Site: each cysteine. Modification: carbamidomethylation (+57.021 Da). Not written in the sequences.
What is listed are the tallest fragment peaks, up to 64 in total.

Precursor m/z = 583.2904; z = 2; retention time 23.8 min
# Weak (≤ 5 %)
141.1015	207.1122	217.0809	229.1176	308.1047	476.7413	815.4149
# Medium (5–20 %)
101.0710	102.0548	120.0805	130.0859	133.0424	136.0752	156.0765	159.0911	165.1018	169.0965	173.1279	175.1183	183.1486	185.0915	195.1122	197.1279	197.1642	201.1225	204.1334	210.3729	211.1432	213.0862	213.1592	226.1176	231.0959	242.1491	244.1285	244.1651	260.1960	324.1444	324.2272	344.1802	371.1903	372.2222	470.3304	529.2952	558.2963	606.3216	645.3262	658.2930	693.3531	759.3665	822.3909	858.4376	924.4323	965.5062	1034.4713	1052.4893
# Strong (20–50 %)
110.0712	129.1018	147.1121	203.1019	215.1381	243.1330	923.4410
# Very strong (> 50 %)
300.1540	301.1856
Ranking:
#1 IETESSFAPGK - secure
Monoisotopic mass: 1164.5663 Da | Precursor mass error: -0.0 ppm | Matched intensity: 45% | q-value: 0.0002 | Neutral mass: 1164.566 Da | Stretches of unproven order: S6-F7
Fragment matches: 102.0548 = imm. E; 120.0805 = imm. F; 129.1018 = y1-H2O; 130.0859 = y1-NH3; 147.1121 = y1; 204.1334 = y2; 215.1381 = a2; 226.1176 = int(APG); 243.1330 = b2; 301.1856 = y3; 344.1802 = b3; 372.2222 = y4; 606.3216 = y6; 693.3531 = y7; 822.3909 = y8; 923.4410 = y9; 1034.4713 = y10-H2O; 1052.4893 = y10

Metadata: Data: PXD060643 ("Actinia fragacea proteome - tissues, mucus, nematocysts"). Sampled organism(s): Actinia fragacea. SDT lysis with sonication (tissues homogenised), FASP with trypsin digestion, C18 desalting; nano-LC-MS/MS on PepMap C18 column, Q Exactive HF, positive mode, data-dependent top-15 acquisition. Recorded for this sample: extract: SDT buffer protein extract, trypsin digest. The sample was digested using trypsin. Data were collected on Q Exactive HF.